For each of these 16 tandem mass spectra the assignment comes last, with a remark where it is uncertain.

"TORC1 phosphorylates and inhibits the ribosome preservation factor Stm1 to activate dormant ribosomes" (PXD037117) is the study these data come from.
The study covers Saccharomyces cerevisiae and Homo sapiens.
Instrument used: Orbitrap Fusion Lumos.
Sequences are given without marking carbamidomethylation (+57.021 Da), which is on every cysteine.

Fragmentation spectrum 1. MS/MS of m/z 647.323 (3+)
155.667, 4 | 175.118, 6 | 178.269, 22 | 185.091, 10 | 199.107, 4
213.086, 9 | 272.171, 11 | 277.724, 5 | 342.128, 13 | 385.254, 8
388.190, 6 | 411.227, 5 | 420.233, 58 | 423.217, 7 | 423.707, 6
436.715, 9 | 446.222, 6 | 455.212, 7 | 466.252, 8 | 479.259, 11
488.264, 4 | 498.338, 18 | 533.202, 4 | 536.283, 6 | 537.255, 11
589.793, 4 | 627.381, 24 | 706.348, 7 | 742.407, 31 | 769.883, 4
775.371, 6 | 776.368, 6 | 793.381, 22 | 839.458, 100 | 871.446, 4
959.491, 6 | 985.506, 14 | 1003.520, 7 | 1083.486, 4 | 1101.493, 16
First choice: SPTLHSTS[Phospho]PLPDEIIPR (medium, 65%) or SPTLHS[Phospho]TSPLPDEIIPR (very low, 20%) or SPTLHST[Phospho]SPLPDEIIPR (very low, 10%)
What each peak is (top candidate): y_1 (175.118) | b_2 (185.091) | PT internal (199.107) | PD internal (213.086) | y_2 (272.171) | PDE internal (342.128) | y_3 (385.254) | y_7-H2O^2+ (411.227) | y_7^2+ (420.233) | PLPD internal (423.217) | LPDE internal (455.212) | y_4 (498.338) | b_5 (536.283) | y_5 (627.381) | b_7-H2O (706.348) | y_6 (742.407) | b_8-H3PO4 (793.381) | y_7 (839.458) | b_10-H3PO4 (1003.520) | b_10-H2O (1083.486) | b_10 (1101.493)

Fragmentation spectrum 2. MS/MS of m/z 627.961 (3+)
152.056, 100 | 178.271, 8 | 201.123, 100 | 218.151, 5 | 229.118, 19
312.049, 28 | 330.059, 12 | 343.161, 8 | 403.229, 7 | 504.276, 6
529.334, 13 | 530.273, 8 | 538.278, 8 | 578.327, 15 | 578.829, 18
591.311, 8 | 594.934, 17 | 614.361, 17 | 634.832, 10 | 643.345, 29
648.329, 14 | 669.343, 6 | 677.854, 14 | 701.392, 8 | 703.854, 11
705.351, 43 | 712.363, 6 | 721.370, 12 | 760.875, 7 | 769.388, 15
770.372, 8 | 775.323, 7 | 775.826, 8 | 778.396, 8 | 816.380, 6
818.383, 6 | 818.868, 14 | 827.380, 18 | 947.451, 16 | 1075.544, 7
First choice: DINSS[Phospho]PLKNQGGSTANAK (fairly high, 95%)
Chemical formula: C73H125N24O32P
What each peak is: a_2 (201.123) | y_2 (218.151) | b_2 (229.118) | b_3 (343.161) | y_4 (403.229) | y_5 (504.276) | y_11^2+ (538.278) | y_6 (591.311) | y_13-NH3^2+ (634.832) | y_13^2+ (643.345) | y_7 (648.329) | y_14-H3PO4^2+ (677.854) | y_8 (705.351) | y_15-H3PO4^2+ (721.370) | y_16-H3PO4^2+ (778.396) | y_9-NH3 (816.380) | y_16-H2O^2+ (818.383) | y_16-NH3^2+ (818.868) | y_16^2+ (827.380) | y_10 (947.451) | y_11 (1075.544)

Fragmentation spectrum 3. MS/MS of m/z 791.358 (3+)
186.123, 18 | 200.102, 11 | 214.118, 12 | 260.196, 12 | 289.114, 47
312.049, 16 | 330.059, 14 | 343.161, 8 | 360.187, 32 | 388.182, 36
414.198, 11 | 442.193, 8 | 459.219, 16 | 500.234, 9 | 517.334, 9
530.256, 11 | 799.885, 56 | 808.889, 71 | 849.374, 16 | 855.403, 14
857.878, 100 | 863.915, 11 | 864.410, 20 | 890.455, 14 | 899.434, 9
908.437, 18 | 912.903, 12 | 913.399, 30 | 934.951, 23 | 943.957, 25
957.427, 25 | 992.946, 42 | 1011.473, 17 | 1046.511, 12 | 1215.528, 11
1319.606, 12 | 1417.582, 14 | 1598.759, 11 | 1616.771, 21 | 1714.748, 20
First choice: SSNVAAQPSLSDASS[Phospho]GSNDKELK (low, 60%) or SSNVAAQPSLSDAS[Phospho]SGSNDKELK (very low, 30%) or SSNVAAQPSLSDASSGS[Phospho]NDKELK (very low, 5%)
What each peak is (top candidate): NV-CO internal (186.123) | AQ internal (200.102) | NV internal (214.118) | y_2 (260.196) | b_3 (289.114) | a_4 (360.187) | b_4 (388.182) | b_5-NH3 (442.193) | b_5 (459.219) | PSLSD internal (500.234) | y_4 (517.334) | b_6 (530.256) | y_16-H3PO4^2+ (808.889) | y_16^2+ (857.878) | y_8 (890.455) | y_18-H3PO4^2+ (908.437) | y_17-H2O^2+ (912.903) | y_17-NH3^2+ (913.399) | y_19-H3PO4^2+ (943.957) | y_18^2+ (957.427) | y_19^2+ (992.946) | y_10-H3PO4 (1046.511) | y_11 (1215.528) | y_13-H3PO4 (1319.606) | y_13 (1417.582) | y_16-H3PO4 (1616.771) | y_16 (1714.748)

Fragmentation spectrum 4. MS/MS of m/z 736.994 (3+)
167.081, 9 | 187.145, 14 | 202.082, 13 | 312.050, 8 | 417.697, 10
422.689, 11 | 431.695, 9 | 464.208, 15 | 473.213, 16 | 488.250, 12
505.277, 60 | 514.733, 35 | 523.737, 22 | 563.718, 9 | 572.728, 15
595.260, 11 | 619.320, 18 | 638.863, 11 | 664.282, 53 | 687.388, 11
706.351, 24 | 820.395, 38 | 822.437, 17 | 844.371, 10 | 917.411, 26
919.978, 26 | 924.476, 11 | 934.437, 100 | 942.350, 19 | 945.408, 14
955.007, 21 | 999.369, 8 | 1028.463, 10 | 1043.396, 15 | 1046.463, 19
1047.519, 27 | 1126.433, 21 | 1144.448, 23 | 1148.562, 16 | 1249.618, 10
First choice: RGS[Phospho]TIS[Phospho]PTTTINNSNPNFK (medium, 70%) or RGST[Phospho]IS[Phospho]PTTTINNSNPNFK (very low, 25%)
What each peak is (top candidate): NS internal (202.082) | b_8-H3PO4^2+ (431.695) | NPNF internal (473.213) | y_4-NH3 (488.250) | y_4 (505.277) | b_10-H2O^2+ (572.728) | b_5 (595.260) | y_5 (619.320) | b_6-H3PO4 (664.282) | y_6 (706.351) | y_7 (820.395) | y_8-NH3 (917.411) | y_8 (934.437) | b_8-H2O (942.350) | b_9-H2O (1043.396) | y_9 (1047.519) | b_10-H2O (1144.448) | y_10 (1148.562) | y_11 (1249.618)

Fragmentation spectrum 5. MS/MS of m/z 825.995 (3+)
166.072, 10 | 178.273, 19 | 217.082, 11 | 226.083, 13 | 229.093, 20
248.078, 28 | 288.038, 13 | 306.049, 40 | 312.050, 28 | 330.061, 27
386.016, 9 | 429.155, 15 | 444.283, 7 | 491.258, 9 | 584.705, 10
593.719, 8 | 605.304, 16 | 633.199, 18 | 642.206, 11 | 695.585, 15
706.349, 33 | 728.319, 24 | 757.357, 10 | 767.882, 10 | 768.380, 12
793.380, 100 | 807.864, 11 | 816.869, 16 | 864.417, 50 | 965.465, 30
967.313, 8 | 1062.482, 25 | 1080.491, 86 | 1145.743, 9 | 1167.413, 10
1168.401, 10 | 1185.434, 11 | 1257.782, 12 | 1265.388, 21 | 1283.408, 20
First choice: NNMS[Phospho]PNNDDNSIDTASTNTTNR (high, 98%)
Chemical formula: C90H147N32O46PS
What each peak is: DT internal (217.082) | b_2 (229.093) | b_4-H3PO4 (429.155) | y_4 (491.258) | y_5 (605.304) | y_6 (706.349) | y_7 (793.380) | y_8 (864.417) | y_9 (965.465) | y_10-H2O (1062.482) | y_10 (1080.491) | b_11-H3PO4 (1185.434) | b_11-H2O (1265.388) | b_11 (1283.408)

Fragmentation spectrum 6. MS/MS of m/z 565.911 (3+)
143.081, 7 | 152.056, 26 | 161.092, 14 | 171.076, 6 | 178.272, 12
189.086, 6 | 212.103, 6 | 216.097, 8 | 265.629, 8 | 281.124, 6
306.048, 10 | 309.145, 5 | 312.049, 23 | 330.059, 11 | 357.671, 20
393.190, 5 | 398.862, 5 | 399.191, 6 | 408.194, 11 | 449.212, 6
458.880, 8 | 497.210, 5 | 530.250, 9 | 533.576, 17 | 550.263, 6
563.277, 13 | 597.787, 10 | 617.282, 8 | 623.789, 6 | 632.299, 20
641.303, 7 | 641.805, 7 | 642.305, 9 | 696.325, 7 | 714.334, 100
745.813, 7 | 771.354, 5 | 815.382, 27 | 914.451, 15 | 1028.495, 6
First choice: TSQSS[Phospho]PNVTPSHMSR (fairly high, 95%)
Chemical formula: C64H107N22O28PS
What each peak is: a_2 (161.092) | b_2-H2O (171.076) | b_2 (189.086) | PN internal (212.103) | SQ internal (216.097) | y_4^2+ (265.629) | y_5^2+ (309.145) | y_6^2+ (357.671) | y_3 (393.190) | y_7-H2O^2+ (399.191) | y_7^2+ (408.194) | y_8-NH3^2+ (449.212) | y_4 (530.250) | y_10^2+ (563.277) | y_11-H3PO4^2+ (597.787) | y_5 (617.282) | y_12-H3PO4^2+ (641.303) | y_12-H3PO4^2+ 13C (641.805) | y_12-H3PO4^2+ 13C2 (642.305) | y_6-H2O (696.325) | y_6 (714.334) | y_13-NH3^2+ (745.813) | y_7 (815.382) | y_8 (914.451) | y_9 (1028.495)

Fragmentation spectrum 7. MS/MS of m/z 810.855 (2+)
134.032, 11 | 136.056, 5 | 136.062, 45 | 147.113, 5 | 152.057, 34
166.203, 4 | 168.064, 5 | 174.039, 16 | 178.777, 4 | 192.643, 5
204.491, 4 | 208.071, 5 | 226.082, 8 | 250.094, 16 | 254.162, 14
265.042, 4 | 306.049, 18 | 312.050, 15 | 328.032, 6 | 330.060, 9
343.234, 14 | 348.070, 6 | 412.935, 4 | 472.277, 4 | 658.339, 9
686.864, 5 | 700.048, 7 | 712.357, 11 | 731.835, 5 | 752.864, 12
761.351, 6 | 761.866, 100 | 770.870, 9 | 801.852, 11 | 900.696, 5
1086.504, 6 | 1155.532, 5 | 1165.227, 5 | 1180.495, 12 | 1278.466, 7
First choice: RPNS[Phospho]AAGNDGEEPVK (high, 99%)
Chemical formula: C62H102N21O28P
What each peak is: y_1 (147.113) | b_2 (254.162) | y_3 (343.234) | y_4 (472.277) | y_6 (658.339) | precursor-H3PO4^2+ (761.866) | precursor-H2O^2+ (801.852) | y_11 (1086.504) | y_12-H3PO4 (1155.532) | b_12-H3PO4 (1180.495) | b_12 (1278.466)

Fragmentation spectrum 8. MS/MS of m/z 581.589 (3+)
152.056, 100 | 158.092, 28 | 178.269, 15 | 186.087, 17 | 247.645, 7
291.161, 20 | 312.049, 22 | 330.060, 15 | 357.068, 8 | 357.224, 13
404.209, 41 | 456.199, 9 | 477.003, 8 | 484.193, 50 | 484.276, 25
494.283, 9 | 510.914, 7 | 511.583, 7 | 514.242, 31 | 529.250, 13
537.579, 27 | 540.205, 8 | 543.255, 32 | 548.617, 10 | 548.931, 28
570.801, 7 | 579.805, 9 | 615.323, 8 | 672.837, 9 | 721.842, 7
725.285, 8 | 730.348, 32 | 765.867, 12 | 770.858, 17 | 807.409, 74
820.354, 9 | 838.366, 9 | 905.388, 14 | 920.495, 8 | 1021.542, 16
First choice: NADDAHTIPESHLS[Phospho]R (high, 98%)
Chemical formula: C68H108N23O29P
What each peak is: a_2 (158.092) | b_2 (186.087) | y_4-H3PO4^2+ (247.645) | y_5-H3PO4^2+ (291.161) | y_3-H3PO4 (357.224) | y_7-H3PO4^2+ (404.209) | y_4-H3PO4 (494.283) | precursor-H3PO4^3+ (548.931) | y_10-H3PO4^2+ (579.805) | y_11-H3PO4^2+ (615.323) | y_12-H3PO4^2+ (672.837) | b_7 (725.285) | y_13-H3PO4^2+ (730.348) | y_14-H3PO4^2+ (765.867) | y_7-H3PO4 (807.409) | b_8-H2O (820.354) | b_8 (838.366) | y_7 (905.388) | y_8-H3PO4 (920.495) | y_9-H3PO4 (1021.542)

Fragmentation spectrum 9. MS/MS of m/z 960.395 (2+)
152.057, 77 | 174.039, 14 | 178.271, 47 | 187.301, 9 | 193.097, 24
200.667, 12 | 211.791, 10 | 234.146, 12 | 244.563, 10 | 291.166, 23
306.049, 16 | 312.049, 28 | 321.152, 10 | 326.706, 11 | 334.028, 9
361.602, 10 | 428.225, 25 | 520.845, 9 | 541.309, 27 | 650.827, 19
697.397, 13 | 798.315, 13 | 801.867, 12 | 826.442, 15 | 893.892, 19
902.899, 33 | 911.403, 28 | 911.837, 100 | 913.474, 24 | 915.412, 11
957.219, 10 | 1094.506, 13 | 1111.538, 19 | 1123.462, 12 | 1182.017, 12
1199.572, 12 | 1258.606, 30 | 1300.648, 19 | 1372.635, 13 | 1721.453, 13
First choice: GYNDNFS[Phospho]ESEGVLHGSK (fairly high, 90%) or GYNDNFSES[Phospho]EGVLHGSK (very low, 5%)
Chemical formula: C78H115N22O33P
What each peak is (top candidate): a_2 (193.097) | y_2 (234.146) | y_3 (291.166) | y_4 (428.225) | y_5 (541.309) | y_7 (697.397) | y_8 (826.442) | precursor-H3PO4^2+ (911.403) | y_9 (913.474) | y_11-H3PO4 (1111.538) | y_12-H3PO4 (1258.606)

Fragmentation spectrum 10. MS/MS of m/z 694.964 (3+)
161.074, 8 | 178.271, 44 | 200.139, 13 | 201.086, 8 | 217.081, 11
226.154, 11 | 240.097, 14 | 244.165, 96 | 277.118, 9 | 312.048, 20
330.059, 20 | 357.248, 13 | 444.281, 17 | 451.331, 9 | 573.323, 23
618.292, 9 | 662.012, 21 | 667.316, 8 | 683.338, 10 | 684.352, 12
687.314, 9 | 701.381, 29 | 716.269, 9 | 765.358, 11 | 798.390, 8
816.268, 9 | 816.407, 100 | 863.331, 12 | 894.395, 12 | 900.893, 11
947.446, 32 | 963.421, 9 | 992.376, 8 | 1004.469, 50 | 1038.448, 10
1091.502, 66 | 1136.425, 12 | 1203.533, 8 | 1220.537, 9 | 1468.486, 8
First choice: AKT[Phospho]M[Oxidation]TSFESGMDQESLPK (low, 45%) or AKTM[Oxidation]T[Phospho]SFESGMDQESLPK (very low, 30%) or AKTM[Oxidation]TS[Phospho]FESGMDQESLPK (very low, 25%)
What each peak is (top candidate): b_2 (200.139) | ES internal (217.081) | y_2-H2O (226.154) | y_2 (244.165) | FE internal (277.118) | y_3 (357.248) | y_4 (444.281) | y_5 (573.323) | b_6-H3PO4 (618.292) | y_6-NH3 (684.352) | y_6 (701.381) | b_6 (716.269) | b_7-H3PO4 (765.358) | y_7-H2O (798.390) | y_7 (816.407) | b_7 (863.331) | b_8-H3PO4 (894.395) | y_8 (947.446) | b_8 (992.376) | y_9 (1004.469) | b_10-H3PO4 (1038.448) | y_10 (1091.502) | b_10 (1136.425) | y_11 (1220.537)

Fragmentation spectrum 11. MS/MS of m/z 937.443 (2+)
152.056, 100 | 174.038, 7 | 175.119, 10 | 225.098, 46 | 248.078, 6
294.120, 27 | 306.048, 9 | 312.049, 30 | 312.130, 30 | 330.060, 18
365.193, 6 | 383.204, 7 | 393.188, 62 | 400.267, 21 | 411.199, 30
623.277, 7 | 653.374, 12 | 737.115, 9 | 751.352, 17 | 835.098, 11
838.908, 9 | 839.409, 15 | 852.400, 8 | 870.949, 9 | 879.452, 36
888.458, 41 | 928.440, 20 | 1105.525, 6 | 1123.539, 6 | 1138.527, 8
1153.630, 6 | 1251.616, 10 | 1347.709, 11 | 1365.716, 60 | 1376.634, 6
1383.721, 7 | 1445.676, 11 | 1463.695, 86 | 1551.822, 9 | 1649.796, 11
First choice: SHSVPDLNTATPSS[Phospho]PKR (fairly high, 85%) or SHSVPDLNTATPS[Phospho]SPKR (very low, 10%)
Chemical formula: C75H125N24O30P
What each peak is (top candidate): y_1 (175.119) | b_2 (225.098) | b_3-H2O (294.120) | b_3 (312.130) | a_4 (383.204) | b_4-H2O (393.188) | y_3 (400.267) | b_4 (411.199) | b_6 (623.277) | y_6-H3PO4 (653.374) | y_6 (751.352) | y_7 (852.400) | precursor-H3PO4^2+ (888.458) | precursor-H2O^2+ (928.440) | b_11-H2O (1105.525) | b_11 (1123.539) | y_10 (1138.527) | y_11-H3PO4 (1153.630) | y_11 (1251.616) | y_13-H3PO4 (1365.716) | b_14-H3PO4 (1376.634) | y_13-H2O (1445.676) | y_13 (1463.695) | y_15-H3PO4 (1551.822) | y_15 (1649.796)

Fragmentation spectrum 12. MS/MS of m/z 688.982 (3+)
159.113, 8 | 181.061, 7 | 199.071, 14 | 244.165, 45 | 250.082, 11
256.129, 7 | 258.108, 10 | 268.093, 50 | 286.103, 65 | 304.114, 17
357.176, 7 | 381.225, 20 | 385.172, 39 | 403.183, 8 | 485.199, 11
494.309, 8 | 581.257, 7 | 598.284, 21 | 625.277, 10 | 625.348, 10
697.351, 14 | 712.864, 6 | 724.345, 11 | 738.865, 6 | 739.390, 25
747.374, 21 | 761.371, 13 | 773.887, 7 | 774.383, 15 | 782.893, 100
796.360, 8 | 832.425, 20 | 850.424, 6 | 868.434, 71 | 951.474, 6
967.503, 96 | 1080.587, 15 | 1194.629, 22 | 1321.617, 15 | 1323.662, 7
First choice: [Acetyl]-SSSVAS[Phospho]TENIVENMLHPK (fairly high, 95%) or [Acetyl]-SSSVAST[Phospho]ENIVENMLHPK (very low, 5%)
Chemical formula: C83H138N23O34PS
What each peak is (top candidate): b_2-H2O (199.071) | y_2 (244.165) | b_3-H2O (286.103) | b_3 (304.114) | ENI internal (357.176) | y_3 (381.225) | b_4-H2O (385.172) | b_4 (403.183) | y_4 (494.309) | y_5 (625.348) | y_12^2+ (712.864) | y_6 (739.390) | y_13-H3PO4^2+ (747.374) | y_14-H3PO4^2+ (782.893) | y_13^2+ (796.360) | y_15-H3PO4^2+ (832.425) | y_7-H2O (850.424) | y_7 (868.434) | y_8 (967.503) | y_9 (1080.587) | y_10 (1194.629) | y_11 (1323.662)

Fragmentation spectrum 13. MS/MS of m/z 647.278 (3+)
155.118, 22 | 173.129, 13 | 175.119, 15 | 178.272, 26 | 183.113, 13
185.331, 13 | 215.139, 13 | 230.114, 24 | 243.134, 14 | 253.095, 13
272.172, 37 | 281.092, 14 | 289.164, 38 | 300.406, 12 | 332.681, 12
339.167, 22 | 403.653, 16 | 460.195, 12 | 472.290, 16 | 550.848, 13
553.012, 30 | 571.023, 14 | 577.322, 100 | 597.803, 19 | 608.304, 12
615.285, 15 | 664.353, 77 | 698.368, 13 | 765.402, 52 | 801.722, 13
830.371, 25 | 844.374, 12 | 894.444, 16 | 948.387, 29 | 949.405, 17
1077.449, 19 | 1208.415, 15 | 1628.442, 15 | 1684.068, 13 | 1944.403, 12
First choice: no reliable match

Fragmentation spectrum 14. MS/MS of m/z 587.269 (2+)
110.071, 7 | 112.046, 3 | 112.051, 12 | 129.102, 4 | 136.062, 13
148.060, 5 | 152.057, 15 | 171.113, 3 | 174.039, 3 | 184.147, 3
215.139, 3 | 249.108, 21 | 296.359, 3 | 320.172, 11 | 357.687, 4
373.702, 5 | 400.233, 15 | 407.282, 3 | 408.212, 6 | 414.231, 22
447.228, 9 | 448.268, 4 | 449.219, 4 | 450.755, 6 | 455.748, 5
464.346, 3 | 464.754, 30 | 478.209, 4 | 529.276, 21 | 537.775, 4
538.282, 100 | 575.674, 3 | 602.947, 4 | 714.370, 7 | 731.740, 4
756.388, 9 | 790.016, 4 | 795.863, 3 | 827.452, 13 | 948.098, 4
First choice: unassigned

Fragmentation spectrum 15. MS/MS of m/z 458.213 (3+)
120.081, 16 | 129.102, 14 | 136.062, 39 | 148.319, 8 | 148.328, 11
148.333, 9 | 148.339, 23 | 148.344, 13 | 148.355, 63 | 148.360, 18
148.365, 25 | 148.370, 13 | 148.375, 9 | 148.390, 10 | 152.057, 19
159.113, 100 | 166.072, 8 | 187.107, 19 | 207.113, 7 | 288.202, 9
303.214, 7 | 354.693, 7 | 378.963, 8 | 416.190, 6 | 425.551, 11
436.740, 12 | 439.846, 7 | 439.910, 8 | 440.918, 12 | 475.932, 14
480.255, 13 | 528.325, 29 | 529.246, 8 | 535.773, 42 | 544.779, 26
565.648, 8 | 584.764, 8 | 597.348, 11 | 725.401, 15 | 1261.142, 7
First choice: SVESFQS[Phospho]PQRK (high, 99%)
Chemical formula: C55H90N17O22P
What each peak is: F immonium (120.081) | y_1-H2O (129.102) | a_2 (159.113) | b_2 (187.107) | y_2 (303.214) | precursor-H3PO4^3+ (425.551) | y_7-H3PO4^2+ (436.740) | y_8-H3PO4^2+ (480.255) | y_4 (528.325) | y_8^2+ (529.246) | y_9-H3PO4^2+ (544.779) | y_9-H2O^2+ (584.764) | y_5-H3PO4 (597.348) | y_6-H3PO4 (725.401)

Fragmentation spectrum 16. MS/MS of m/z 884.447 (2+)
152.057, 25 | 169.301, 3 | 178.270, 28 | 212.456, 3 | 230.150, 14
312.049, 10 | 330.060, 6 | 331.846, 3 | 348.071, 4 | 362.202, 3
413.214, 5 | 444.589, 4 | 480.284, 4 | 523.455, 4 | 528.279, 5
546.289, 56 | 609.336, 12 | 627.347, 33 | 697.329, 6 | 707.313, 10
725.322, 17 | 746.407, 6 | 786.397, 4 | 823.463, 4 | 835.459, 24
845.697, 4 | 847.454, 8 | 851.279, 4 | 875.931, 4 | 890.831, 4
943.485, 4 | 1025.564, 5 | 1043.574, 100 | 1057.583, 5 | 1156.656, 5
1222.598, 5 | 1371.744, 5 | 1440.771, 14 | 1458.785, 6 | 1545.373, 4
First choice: TKS[Phospho]NTIPVTSIPSTNK (fairly high, 90%) or T[Phospho]KSNTIPVTSIPSTNK (very low, 5%)
Chemical formula: C72H127N20O29P
What each peak is (top candidate): b_2 (230.150) | y_3 (362.202) | b_4-H3PO4 (413.214) | y_5-H2O (528.279) | y_5 (546.289) | b_6-H3PO4 (627.347) | a_6 (697.329) | b_6-H2O (707.313) | b_6 (725.322) | y_7 (746.407) | b_8-H3PO4 (823.463) | precursor-H3PO4^2+ (835.459) | y_8 (847.454) | precursor-NH3^2+ (875.931) | y_10-H2O (1025.564) | y_10 (1043.574) | y_11 (1156.656) | b_11 (1222.598) | y_13 (1371.744) | y_14-H3PO4 (1440.771)